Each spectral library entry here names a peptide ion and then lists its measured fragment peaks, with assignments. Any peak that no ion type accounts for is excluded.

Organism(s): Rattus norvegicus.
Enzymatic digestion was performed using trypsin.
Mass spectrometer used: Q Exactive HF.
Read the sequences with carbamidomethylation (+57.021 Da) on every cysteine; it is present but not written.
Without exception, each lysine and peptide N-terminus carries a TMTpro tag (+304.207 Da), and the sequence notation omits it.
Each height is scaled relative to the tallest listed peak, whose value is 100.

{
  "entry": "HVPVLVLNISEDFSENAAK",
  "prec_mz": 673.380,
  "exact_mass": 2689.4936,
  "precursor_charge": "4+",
  "peakList": {"110.071": [3, "immonium H"], "120.081": [44, "immonium F"], "158.092": [5, "internal-NA-CO"], "169.133": [8, "internal-VP-CO"], "186.087": [4, "internal-NA"], "189.087": [4, "internal-SE-CO"], "197.128": [8, "internal-VP"], "199.071": [5, "internal-SE-H2O"], "200.139": [6, "internal-LN-CO"], "213.160": [3, "internal-VL"], "217.082": [10, "internal-SE"], "228.134": [9, "internal-LN"], "235.108": [5, "internal-FS"], "305.214": [6, "whole tag"], "310.213": [8, "internal-PVL"], "327.203": [3, "internal-VLN"], "332.109": [10, "internal-SED"], "409.281": [5, "internal-VPVL"], "414.279": [3, "a1"], "442.273": [25, "b1"], "445.193": [3, "internal-ISED"], "451.320": [70, "y1"], "513.347": [6, "a2"], "522.357": [81, "y2"], "541.342": [74, "b2"], "593.394": [25, "y3"], "638.394": [16, "b3"], "690.411": [7, "y4-NH3"], "707.437": [20, "y4"], "709.468": [14, "a4"], "737.463": [66, "b4"], "819.451": [5, "y5-NH3"], "822.551": [12, "a5"], "836.477": [5, "y5"], "850.547": [100, "b5"], "906.486": [6, "y6-NH3"], "921.621": [11, "a6"], "923.511": [7, "y6"], "949.615": [92, "b6"], "1034.704": [4, "a7"], "1062.700": [42, "b7"], "1148.748": [7, "a8"], "1176.741": [76, "b8"], "1272.794": [4, "b9-NH3"], "1289.827": [30, "b9"], "1358.842": [12, "b10-H2O"], "1376.857": [6, "b10"], "1487.886": [4, "b11-H2O"], "1603.902": [9, "b12-NH3"], "1620.928": [23, "b12"], "1837.016": [3, "b14-H2O"]}
}
Confidence: 0.99